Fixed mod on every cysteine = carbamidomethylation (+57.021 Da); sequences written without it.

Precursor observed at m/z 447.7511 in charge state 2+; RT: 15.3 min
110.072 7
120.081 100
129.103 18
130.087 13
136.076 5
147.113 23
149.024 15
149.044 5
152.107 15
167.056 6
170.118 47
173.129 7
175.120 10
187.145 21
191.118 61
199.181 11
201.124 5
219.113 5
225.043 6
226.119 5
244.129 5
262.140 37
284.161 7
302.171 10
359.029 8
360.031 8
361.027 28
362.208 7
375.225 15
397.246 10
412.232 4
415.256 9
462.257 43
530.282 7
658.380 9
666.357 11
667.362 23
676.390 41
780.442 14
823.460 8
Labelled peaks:
147.113 y1 +K
262.140 y2 +D
375.225 y3 +L
462.257 y4 +S
676.390 y5 +K(hib)
823.460 y6 +F
412.232 y6 2+
219.113 b2 +AF
129.103 y1-H2O
130.087 y1-NH3
244.129 y2-H2O
658.380 y5-H2O
191.118 a2
173.129 int. SL-CO
201.124 int. SL
284.161 int. K(hib)S-H2O
302.171 int. K(hib)S
362.208 int. FK(hib)
397.246 int. K(hib)SL-H2O
415.256 int. K(hib)SL
530.282 int. K(hib)SLD
120.081 F immonium
Likeliest peptide: AFK(hib)SLDK
Chance of being right: 90%
PTMs: hydroxyisobutyrylation on K3 | Precursor error: +2.0 ppm | Share of listed intensity explained: 65% | Cleavages seen: 6 of 6 | Neutral mass: 893.488 Da

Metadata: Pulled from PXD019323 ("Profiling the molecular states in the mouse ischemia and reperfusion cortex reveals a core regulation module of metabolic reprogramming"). In terms of species, the sample is from Mus musculus. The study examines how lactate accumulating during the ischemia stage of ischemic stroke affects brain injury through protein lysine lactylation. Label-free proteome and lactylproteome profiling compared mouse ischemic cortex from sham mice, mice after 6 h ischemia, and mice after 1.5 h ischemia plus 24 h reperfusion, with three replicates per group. The peptides result from digestion with trypsin. Setup: Q Exactive Plus, HCD.